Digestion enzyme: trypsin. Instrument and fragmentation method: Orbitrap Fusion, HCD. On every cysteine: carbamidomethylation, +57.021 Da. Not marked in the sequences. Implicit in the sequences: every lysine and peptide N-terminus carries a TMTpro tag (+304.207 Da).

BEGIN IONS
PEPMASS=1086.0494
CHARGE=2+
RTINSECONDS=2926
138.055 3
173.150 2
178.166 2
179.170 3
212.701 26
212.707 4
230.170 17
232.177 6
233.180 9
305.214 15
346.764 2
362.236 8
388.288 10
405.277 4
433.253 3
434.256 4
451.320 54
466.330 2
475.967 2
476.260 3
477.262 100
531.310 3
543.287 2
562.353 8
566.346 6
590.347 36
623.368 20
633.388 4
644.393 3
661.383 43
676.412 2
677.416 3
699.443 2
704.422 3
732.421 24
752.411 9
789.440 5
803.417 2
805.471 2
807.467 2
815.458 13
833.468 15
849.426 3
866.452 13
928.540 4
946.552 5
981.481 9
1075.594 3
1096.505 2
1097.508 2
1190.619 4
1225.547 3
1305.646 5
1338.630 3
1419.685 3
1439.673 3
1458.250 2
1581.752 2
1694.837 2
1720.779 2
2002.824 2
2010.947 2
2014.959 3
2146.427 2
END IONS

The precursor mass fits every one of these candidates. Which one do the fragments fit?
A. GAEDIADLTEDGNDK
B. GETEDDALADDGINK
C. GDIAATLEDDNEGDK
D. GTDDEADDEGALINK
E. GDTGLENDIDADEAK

C; GDIAATLEDDNEGDK. Matching the b and y ions to the spectrum gives 6 for A, 3 for B, 24 for C, 3 for D and 5 for E.

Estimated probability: 99%
Matched peaks:
mz,ion
451.320,y1
566.346,y2
623.368,y3
752.411,y4
866.452,y5
981.481,y6
1096.505,y7
1225.547,y8
1338.630,y9
1439.673,y10
1581.752,y12
1694.837,y13
362.236,b1
477.262,b2
590.347,b3
661.383,b4
732.421,b5
833.468,b6
946.552,b7
1075.594,b8
1190.619,b9
1305.646,b10
1419.685,b11
1720.779,b14
849.426,y5-17
815.458,b6-18
928.540,b7-18
562.353,a3
633.388,a4
704.422,a5
805.471,a6
305.214,tag ion
1097.508,y7 13C